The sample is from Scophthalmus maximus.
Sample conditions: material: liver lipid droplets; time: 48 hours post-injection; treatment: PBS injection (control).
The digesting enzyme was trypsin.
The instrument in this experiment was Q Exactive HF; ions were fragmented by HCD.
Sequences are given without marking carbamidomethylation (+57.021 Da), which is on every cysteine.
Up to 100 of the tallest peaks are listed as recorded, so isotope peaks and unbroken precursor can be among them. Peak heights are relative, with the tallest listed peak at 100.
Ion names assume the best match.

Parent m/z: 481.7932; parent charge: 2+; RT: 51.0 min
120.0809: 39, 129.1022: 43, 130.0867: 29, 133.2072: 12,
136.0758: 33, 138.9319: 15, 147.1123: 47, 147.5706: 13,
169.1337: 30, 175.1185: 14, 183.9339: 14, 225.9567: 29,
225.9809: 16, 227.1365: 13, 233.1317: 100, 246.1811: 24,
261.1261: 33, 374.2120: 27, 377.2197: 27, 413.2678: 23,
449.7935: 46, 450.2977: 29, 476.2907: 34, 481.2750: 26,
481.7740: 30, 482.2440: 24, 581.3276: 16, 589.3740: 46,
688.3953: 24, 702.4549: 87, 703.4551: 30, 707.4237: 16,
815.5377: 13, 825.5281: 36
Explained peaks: 147.11 y1; 246.18 y2; 377.22 y3; 476.29 y4; 589.37 y5; 702.45 y6; 815.54 y7; 261.13 b2; 374.21 b3; 129.10 y1-H2O; 130.09 y1-NH3; 233.13 a2; 449.79 precursor-CH4SO(2+); 450.30 precursor-CH4SO(2+) 13C; 703.46 y6 13C
Call: M[Oxidation]LLIVMVK
Conf.: 0.99
Alternatives: nothing close
Matched intensity: 59%
Cleavages seen: 7 of 7
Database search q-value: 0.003